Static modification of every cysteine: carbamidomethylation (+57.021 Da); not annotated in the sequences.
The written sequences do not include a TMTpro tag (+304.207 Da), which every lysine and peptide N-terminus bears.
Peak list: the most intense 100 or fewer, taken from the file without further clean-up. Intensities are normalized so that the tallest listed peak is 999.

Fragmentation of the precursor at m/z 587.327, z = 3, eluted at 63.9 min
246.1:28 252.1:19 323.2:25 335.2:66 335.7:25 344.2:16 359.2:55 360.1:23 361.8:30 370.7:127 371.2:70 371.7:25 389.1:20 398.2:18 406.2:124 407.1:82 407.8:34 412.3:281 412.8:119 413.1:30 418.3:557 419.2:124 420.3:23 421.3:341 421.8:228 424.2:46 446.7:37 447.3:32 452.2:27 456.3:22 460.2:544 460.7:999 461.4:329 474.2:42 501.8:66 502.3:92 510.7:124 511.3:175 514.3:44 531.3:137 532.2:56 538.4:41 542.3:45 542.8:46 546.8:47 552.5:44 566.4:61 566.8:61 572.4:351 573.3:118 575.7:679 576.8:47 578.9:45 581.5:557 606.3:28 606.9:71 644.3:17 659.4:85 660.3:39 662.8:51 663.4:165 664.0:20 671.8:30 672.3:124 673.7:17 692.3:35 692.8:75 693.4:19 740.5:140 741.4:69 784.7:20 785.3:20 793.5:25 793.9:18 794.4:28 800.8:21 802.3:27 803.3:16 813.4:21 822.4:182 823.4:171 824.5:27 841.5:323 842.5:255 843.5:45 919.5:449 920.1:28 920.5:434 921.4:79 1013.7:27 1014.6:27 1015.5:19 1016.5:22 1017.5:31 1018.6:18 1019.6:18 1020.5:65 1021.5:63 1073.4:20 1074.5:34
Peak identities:
  581.5 parent-H2O³⁺
  418.3 b1
  460.2 y8²⁺
  919.5 y8
  572.4 b3
  421.3 b6²⁺
  841.5 b6
  822.4 y7
  740.5 b5
  531.3 y5
  370.7 b5²⁺
  419.2 b1 iso1
  510.7 y9²⁺
  573.3 b3 iso1
  659.4 y6
  741.4 b5 iso1
  1020.5 y9
  532.2 y5 iso1
  359.2 y3
  514.3 y5-NH3
  474.2 y4
  660.3 y6 iso1
  671.8 y13²⁺
  246.1 y2
Peptide: IPGPATPYQGDIAR [99%]
Molecular formula: C73[13C]7H127N19[15N]2O23
Explained intensity: 42%
Backbone bonds with an ion: 10 of 13
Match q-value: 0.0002
Source protein: Geranyl diphosphate 2-C-methyltransferase (KY5_0685, A0A291Q2F3)
Position in protein: 19-32
Species: Streptomyces formicae
Neutral mass: 1758.959 Da
Order not fixed by the main ion series: P2-G3, P4-A5, A13-R14

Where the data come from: Species: Streptomyces formicae. Sample details: material: whole-cell biomass; medium: SFM agar; time: 5 days growth. Protein digestion was performed with trypsin. Mass spectrometer Orbitrap Eclipse, fragmentation CID. Fragment tolerance: 0.5 m/z.